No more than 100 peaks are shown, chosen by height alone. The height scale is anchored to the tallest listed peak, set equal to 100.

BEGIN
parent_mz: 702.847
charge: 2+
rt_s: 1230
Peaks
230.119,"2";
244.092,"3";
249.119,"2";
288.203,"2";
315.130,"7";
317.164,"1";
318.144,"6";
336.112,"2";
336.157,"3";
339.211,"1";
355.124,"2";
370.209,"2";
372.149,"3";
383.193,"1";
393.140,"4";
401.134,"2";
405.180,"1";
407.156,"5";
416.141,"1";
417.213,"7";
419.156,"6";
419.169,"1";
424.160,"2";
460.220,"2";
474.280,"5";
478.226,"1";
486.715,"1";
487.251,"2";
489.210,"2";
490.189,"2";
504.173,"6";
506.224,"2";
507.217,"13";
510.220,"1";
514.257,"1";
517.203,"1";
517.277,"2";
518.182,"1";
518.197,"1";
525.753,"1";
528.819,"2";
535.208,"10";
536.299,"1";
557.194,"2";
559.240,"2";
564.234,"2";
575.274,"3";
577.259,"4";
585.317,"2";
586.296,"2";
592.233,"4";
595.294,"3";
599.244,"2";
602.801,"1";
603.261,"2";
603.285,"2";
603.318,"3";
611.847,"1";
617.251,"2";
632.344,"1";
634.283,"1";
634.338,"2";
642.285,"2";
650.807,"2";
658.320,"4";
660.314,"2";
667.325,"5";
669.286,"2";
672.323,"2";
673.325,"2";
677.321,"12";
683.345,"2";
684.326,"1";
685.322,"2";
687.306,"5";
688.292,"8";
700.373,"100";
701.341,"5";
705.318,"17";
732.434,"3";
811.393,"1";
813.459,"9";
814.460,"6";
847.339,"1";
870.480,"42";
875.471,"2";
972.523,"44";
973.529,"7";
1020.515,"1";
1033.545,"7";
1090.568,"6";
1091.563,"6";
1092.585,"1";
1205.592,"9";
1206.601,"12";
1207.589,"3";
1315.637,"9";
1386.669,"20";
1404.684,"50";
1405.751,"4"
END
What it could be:
#1 AQDGYGLPEWIR (99%)
Mods: none; Chemical formula: C64H93N17O19; Bonds covered: 10 of 11; Protein's organism: Akkermansia muciniphila; Precursor neutral mass: 1403.679 Da; Order not shown by the fragments: I11-R12
Peaks accounted for:
* 288.203 = y2 +IR
* 474.280 = y3 +W
* 603.318 = y4 +E
* 700.373 = y5 +P
* 813.459 = y6 +L
* 870.480 = y7 +G
* 1033.545 = y8 +Y
* 517.277 = y8++
* 1090.568 = y9 +G
* 1205.592 = y10 +D
* 667.325 = y11++ +Q
* 315.130 = b3 +AQD
* 372.149 = b4 +G
* 535.208 = b5 +Y
* 592.233 = b6 +G
* 705.318 = b7 +L
* 585.317 = y4-H2O
* 586.296 = y4-NH3
* 683.345 = y5-NH3
* 1315.637 = y11-H2O
* 658.320 = y11-H2O++
* 355.124 = b4-NH3
* 517.203 = b5-H2O
* 518.182 = b5-NH3
* 687.306 = b7-H2O
* 688.292 = b7-NH3
* 507.217 = a5
* 677.321 = a7
* 1404.684 = p
* 244.092 = internal-QD
* 393.140 = internal-DGYG
* 814.460 = y6 iso1
* 1091.563 = y9 iso1
* 1206.601 = y10 iso1

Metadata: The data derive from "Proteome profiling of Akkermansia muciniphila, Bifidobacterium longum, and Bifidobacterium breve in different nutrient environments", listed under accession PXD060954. Sample: Akkermansia muciniphila ATCC BAA-835. Sample conditions: strain: ATCC BAA-835; treatment: monoculture; medium: BHI base medium; material: cell pellet; time: 24 h. Enzyme: trypsin. Measurements were performed with timsTOF Pro as the instrument.